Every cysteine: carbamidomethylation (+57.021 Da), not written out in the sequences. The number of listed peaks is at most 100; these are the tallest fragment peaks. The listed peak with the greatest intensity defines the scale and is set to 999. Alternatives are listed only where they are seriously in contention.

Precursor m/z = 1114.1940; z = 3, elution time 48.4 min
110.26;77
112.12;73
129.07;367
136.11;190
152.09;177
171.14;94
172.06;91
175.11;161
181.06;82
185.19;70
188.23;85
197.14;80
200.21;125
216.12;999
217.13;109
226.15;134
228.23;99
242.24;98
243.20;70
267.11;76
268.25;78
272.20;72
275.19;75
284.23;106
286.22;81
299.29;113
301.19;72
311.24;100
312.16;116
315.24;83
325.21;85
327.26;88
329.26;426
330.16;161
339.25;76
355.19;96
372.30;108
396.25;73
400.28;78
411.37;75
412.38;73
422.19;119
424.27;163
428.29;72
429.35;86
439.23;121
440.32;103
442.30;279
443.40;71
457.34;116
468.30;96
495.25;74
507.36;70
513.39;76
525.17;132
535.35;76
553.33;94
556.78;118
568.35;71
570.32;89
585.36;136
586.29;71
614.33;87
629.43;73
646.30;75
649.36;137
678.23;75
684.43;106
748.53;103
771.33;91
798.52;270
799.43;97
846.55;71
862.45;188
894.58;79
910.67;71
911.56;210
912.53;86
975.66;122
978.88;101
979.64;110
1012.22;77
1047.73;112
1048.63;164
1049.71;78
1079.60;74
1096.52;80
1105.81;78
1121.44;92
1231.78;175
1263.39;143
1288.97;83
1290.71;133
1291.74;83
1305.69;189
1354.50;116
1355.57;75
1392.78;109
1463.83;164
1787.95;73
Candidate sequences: {"TNLAGLMDGYFHHEASIEGGQHLNVNVM[+15.9949]NR": "secure"}
Formula: C142H218N44O46S2
Protein: Formate acetyltransferase 1 (pflB, P09373)
Residues: 684-713
Residues the ladder does not order: T1-N2, M7-D8, G9-F11, H12-Q21, V27-N29
Ions assigned: b2+ 216.12, b3+ 329.26, imm. Y 136.11, y7+ 862.45, y1+ 175.11, y22++ 1263.39, y5+ 649.36, y8+ 975.66, b5-H2O+ 439.23, y9++ 556.78, b5+ 457.34, b3-NH3+ 312.16, a4+ 372.30, b7-NH3+ 684.43, y6+ 748.53, b3-H2O+ 311.24, b6-NH3+ or b15+++ 553.33, b6+ 570.32, y5++ 325.21, a2+ 188.23, y4++ 268.25, b4+ 400.28, y4+ 535.35, y19++ 1079.60, y2-NH3+ 272.20, a3+ 301.19

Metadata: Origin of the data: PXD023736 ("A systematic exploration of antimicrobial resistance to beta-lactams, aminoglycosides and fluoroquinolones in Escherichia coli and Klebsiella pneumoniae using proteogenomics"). Sample: Escherichia coli. Sample conditions: material: cell pellet; medium: Mueller-Hinton II broth; time: overnight culture. Proteins were digested with trypsin. MS2 spectra: HCD, acquired on Orbitrap Fusion Lumos. Fragment tolerance: 0.5 m/z.